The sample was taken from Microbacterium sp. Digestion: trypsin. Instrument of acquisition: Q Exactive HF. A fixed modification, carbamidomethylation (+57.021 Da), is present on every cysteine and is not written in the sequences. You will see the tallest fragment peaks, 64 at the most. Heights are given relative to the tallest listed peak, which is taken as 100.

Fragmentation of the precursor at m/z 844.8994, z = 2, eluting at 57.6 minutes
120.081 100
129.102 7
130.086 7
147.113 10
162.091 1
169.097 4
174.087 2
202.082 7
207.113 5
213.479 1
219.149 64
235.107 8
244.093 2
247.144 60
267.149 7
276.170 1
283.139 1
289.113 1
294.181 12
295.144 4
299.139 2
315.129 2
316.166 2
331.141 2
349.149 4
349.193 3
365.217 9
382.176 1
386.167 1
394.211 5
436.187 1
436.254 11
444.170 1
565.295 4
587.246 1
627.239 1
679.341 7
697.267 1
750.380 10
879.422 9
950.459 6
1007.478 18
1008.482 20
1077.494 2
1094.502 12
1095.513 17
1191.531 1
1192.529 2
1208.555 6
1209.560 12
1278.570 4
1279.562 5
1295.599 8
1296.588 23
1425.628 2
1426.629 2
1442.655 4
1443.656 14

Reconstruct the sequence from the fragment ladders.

In neutral form, the 2+ precursor at m/z 844.8994 has a mass of 1687.784 Da.

Beginning at water plus a proton (19.018), read the y ions from the C-terminus:
y1 147.113: +128.095 = K
y2 294.181: +147.068 = F
y3 365.217: +71.036 = A
y4 436.254: +71.037 = A
y5 565.295: +129.041 = E
y6 679.341: +114.046 = N
y7 750.380: +71.039 = A
y8 879.422: +129.042 = E
y9 950.459: +71.037 = A
y10 1007.478: +57.019 = G
y11 1094.502: +87.024 = S
y12 1208.555: +114.053 = N
y13 1295.599: +87.044 = S
y14 1442.655: +147.056 = F
From the final y ion to the full peptide (MH+): 246.14 = a gap, perhaps F + V

b ions read from the N-terminal end; the starting point is a proton (1.007):
b2 247.144: +246.137 = a gap, perhaps F + V
b3 394.211: +147.067 = F

These steps get as far as [246.137 Da]FSNSGAEANEAAFK, leaving the gaps open.

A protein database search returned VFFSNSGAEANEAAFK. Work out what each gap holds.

246.137 Da is VF, whose residues add up to 246.137.
Calculated mass 1687.784 Da; observed 1687.784 Da.

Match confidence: 0.99
Fragment annotation: imm. F = 120.08, y1-H2O+ = 129.10, y1-NH3+ = 130.09, y1+ = 147.11, internal SN-CO = 174.09, internal SN = 202.08, internal FS-CO = 207.11, a2+ = 219.15, internal FS = 235.11, internal NE = 244.09, b2+ = 247.14, internal FF-CO = 267.15, y2-H2O+ = 276.17, internal SNS = 289.11, y2+ = 294.18, internal FF = 295.14, internal EAN = 315.13, internal FSN-H2O = 331.14, internal FSN = 349.15, y3+ = 365.22, internal FFS = 382.18, internal AEAN = 386.17, b3+ = 394.21, y4+ = 436.25, internal EANE = 444.17, y5+ = 565.30, y6+ = 679.34, y7+ = 750.38, y8+ = 879.42, y9+ = 950.46, y10+ = 1007.48, y10+ 13C = 1008.48, y11-NH3+ = 1077.49, y11+ = 1094.50, y12-NH3+ = 1191.53, y12-NH3+ 13C = 1192.53, y12+ = 1208.56, y13-NH3+ = 1278.57, y13-NH3+ 13C = 1279.56, y13+ = 1295.60, y14-NH3+ = 1425.63, y14-NH3+ 13C = 1426.63, y14+ = 1442.66